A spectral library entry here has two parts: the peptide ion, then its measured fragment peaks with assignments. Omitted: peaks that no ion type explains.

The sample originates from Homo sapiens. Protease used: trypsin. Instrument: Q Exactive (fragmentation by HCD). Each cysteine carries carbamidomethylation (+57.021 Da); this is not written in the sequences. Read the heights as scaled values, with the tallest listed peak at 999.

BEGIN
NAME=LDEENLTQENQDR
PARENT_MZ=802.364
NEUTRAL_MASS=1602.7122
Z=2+
m/z | intensité | attribution
890.393 | 999 | y7
1003.476 | 380 | y8
1117.515 | 371 | y9
661.285 | 328 | y5
789.343 | 273 | y6
532.244 | 205 | y4
584.222 | 114 | b5-NH3
229.118 | 98 | b2
601.239 | 92 | b5
714.334 | 90 | b6
358.160 | 73 | b3
697.303 | 70 | b6-NH3
374.118 | 59 | DEE internal
END
Confidence in the match: 0.99